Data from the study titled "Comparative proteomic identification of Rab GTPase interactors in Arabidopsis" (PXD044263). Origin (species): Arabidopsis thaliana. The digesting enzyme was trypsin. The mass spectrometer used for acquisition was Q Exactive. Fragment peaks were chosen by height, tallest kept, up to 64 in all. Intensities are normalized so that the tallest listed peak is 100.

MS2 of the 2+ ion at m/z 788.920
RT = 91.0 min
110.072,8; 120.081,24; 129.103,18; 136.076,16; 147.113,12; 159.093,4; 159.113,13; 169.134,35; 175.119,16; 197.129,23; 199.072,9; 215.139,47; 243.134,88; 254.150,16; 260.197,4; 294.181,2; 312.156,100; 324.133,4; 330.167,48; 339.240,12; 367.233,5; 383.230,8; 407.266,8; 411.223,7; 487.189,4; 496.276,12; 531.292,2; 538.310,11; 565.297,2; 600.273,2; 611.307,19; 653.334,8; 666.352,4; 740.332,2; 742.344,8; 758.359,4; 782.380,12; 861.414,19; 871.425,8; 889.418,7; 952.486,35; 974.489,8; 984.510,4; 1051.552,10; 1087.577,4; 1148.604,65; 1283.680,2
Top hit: LESVPVGIEDMFLK
Assignment confidence: very high, 99%
Modifications: none
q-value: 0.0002
Neutral mass: 1575.825 Da
Ion assignments: imm. F (120.081), y(1)-H2O (129.103), y(1) (147.113), internal VP-CO (169.134), internal VP (197.129), a(2) (215.139), b(2) (243.134), internal PVG (254.150), y(2) (260.197), b(3)-H2O (312.156), b(3) (330.167), internal PVGI (367.233), internal SVPV (383.230), y(3) (407.266), b(4)-H2O (411.223), internal PVGIE (496.276), y(4) (538.310), internal PVGIED (611.307), y(5) (653.334), y(6) (782.380), y(8) (952.486), y(9) (1051.552), y(10) (1148.604)